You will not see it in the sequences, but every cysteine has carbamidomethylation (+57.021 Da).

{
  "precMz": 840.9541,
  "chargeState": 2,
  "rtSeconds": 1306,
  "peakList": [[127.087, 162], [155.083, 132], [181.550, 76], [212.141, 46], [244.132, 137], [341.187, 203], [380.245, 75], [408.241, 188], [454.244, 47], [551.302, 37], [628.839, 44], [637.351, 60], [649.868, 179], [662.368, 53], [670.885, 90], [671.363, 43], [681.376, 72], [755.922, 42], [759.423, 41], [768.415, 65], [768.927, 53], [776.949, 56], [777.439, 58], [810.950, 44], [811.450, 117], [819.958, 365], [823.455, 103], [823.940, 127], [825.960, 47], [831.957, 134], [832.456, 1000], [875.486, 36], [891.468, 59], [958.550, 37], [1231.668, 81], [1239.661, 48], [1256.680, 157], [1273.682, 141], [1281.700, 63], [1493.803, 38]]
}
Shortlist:
#1 GPPRPPQGGRPSRPPQ [highly likely, 90%]
Modifications: none
Chemical formula: C72H117N27O20
Matched intensity: 59%
Bonds covered: 5 of 15
Peak annotations:
127.087 a2
155.083 b2
244.132 y2
341.187 y3
380.245 a4
408.241 b4
628.839 y12-NH3^2
637.351 y12^2
662.368 b13-NH3^2
670.885 b13^2
681.376 y6
759.423 b15-NH3^2
831.957 p-H2O^2
832.456 p-NH3^2
1256.680 y12-NH3
1273.682 y12

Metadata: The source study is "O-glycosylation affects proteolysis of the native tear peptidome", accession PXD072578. The sample derives from Homo sapiens. Endogenous (native) tear fluid peptides were profiled to characterise circulating O-glycopeptides and how O-glycan proximity affects proteolytic cleavage. Tear fluid from two individual donors and one pooled sample was analysed label-free without enzymatic digestion. Recorded for this sample: material: tear fluid; extract: endogenous peptides (10 kDa filtrate). No protease step here; the peptides were measured undigested. Note that the data were acquired on Orbitrap Eclipse with HCD fragmentation.